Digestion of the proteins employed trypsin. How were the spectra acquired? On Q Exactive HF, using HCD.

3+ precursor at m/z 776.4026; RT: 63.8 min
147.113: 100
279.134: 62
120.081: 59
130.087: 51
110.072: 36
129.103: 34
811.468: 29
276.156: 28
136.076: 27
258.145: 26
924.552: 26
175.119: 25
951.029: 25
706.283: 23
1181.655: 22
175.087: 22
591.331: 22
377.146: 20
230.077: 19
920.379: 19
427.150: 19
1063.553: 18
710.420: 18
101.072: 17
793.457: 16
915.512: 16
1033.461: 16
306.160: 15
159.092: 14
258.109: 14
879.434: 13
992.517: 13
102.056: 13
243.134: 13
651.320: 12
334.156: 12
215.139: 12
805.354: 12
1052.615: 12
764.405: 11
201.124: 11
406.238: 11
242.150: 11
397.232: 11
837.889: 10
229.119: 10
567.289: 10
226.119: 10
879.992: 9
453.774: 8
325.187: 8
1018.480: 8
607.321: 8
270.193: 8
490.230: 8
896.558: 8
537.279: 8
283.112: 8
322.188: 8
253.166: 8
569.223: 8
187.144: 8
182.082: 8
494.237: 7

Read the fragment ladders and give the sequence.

A neutral mass of 2326.186 Da follows from the precursor at m/z 776.4026 with charge 3+.

We read the y series from the C-terminus, starting from water plus a proton (19.018):
y1 147.113: +128.095 = K
y2 276.156: +129.043 = E
y3 427.150: +150.994 = C(+47.98)
y5 569.223: +142.073 = a gap consistent with A + A
y6 706.283: +137.060 = H
y7 805.354: +99.071 = V
y8 920.379: +115.025 = D
y9 1033.461: +113.082 = L/I
Remaining mass between the last y ion and MH+: 1293.73 = a gap of unknown composition

b ions, from the N-terminus, starting at a proton (1.007):
b2 270.193: +269.186 = possibly L/I + R (order not shown)
b 710.420: +440.227 = a gap of unknown composition
b 811.468: +101.048 = T
b 924.552: +113.084 = L/I
b 1052.615: +128.063 = Q
b 1181.655: +129.040 = E

The complement of y 1033.461 lies 113.08 from b 1181.655: L/I

What the steps support is [gap 269.186][gap 440.227]TLQELLDVH[gap 142.073]C(triox)EK; they leave the rest open. I and L are not distinguished.

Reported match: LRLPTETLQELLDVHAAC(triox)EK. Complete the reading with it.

- LR: calculated 269.185, observed 269.186
- LPTE: calculated 440.227, observed 440.227
- AA: calculated 142.074, observed 142.073
Peptide mass: 2326.184 Da (calculated).

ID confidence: 0.90
Fragment annotation: 147.11 y1 | 276.16 y2 | 427.15 y3 | 569.22 y5 | 706.28 y6 | 805.35 y7 | 920.38 y8 | 1033.46 y9 | 270.19 b2 | 710.42 b6 | 811.47 b7 | 406.24 b7++ | 924.55 b8 | 1052.62 b9 | 1181.66 b10 | 591.33 b10++ | 879.99 b15++ | 915.51 b16++ | 951.03 b17++ | 129.10 y1-H2O | 130.09 y1-NH3 | 258.15 y2-H2O | 253.17 b2-NH3 | 793.46 b7-H2O | 397.23 b7-H2O++ | 453.77 b8-H2O++ | 896.56 a8 | 187.14 internal TL-CO | 201.12 internal LD-CO | 215.14 internal TL | 229.12 internal LD | 242.15 internal LQ | 243.13 internal EL | 258.11 internal QE | 101.07 Q immonium | 102.06 E immonium | 110.07 H immonium